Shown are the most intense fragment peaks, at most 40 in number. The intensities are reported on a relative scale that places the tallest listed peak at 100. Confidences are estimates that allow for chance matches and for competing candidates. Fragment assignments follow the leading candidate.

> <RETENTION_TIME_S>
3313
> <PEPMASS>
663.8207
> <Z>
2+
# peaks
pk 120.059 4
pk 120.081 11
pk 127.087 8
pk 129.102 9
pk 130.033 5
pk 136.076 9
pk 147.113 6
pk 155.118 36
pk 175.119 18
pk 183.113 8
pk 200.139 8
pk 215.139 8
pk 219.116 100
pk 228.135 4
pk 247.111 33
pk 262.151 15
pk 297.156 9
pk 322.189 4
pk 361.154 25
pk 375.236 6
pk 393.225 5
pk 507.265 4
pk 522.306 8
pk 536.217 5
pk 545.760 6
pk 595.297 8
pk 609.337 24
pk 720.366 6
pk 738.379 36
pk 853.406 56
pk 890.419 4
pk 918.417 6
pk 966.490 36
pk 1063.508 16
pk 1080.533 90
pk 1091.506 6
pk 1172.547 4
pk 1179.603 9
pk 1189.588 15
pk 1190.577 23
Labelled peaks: 175.119 = y1, 262.151 = y2, 375.236 = y3, 522.306 = y4, 609.337 = y5, 738.379 = y6, 853.406 = y7, 966.490 = y8, 1080.533 = y9, 1179.603 = y10, 247.111 = b2, 361.154 = b3, 720.366 = y6-18, 1063.508 = y9-17, 183.113 = b2-64, 297.156 = b3-64, 219.116 = a2, 200.139 = int. NL-28, 228.135 = int. NL, 120.081 = immonium F
Hits:
#1 M[+15.9949]VNLDESFISR [99%]
Matched intensity: 75%
Backbone bonds with an ion: 10 of 10
Source protein: ABC transporter domain-containing protein (ycf16, A0A6B7IKN0)
Location: 137-147
Order not shown by the fragments: none

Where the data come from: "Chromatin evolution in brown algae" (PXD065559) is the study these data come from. The study surveys histone post-translational modifications across brown algae and an outgroup to trace chromatin evolution. Histones from fertile gametophytes of several species were profiled by mass spectrometry to identify modifications, alongside ChIP-seq and RNA-seq. Recorded for this sample: organism: Undaria pinnatifida; medium: Provasoli enriched seawater; extract: acid-extracted histones, in-gel trypsin digest; method: Orbitrap Astral, data-dependent acquisition. Enzyme: trypsin. The technique used to fragment the peptides was HCD.